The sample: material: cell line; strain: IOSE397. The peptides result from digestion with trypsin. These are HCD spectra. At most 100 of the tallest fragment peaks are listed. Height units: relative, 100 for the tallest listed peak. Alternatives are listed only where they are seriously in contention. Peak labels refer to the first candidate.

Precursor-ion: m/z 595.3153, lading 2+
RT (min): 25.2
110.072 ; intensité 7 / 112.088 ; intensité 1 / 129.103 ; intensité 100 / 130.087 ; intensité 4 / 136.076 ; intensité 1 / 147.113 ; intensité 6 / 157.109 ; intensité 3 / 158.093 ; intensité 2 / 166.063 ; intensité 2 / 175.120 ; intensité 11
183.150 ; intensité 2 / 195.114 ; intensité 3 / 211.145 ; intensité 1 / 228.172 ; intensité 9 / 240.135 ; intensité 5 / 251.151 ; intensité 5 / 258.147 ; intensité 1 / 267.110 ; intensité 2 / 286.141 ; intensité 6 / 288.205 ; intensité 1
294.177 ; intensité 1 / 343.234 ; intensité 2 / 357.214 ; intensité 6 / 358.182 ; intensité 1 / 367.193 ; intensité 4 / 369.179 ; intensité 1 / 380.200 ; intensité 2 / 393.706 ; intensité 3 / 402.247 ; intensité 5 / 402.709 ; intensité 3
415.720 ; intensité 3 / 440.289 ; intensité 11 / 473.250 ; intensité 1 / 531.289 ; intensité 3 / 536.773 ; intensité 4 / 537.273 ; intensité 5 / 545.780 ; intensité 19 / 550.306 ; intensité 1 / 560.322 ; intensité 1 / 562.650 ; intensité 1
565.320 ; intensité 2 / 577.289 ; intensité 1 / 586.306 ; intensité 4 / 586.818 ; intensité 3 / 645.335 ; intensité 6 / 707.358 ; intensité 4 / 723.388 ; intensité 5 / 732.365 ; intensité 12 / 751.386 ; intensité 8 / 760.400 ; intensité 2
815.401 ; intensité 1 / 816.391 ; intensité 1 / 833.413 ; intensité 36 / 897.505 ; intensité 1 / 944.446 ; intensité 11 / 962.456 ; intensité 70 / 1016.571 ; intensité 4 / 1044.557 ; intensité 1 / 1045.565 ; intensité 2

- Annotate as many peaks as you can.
  175.120 (y1) | 288.205 (y2) | 402.247 (y3) | 531.289 (y4) | 645.335 (y5) | 732.365 (y6) | 833.413 (y7) | 962.456 (y8) | 545.780 (y9^2) | 228.172 (b2) | 357.214 (b3) | 157.109 (y1-18) | 158.093 (y1-17) | 815.401 (y7-18) | 816.391 (y7-17) | 944.446 (y8-18) | 536.773 (y9-18^2) | 211.145 (b2-17) | 586.306 (prec-18^2) | 240.135 (int(KE-18)) | 258.147 (int(KE)) | 112.088 (immonium R-17) | 537.273 (y9-18^2 isotope)

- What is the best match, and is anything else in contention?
  VKETSNENLR 0.99

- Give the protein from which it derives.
  Centromere protein F (CENPF, P49454), residues 1776 to 1785.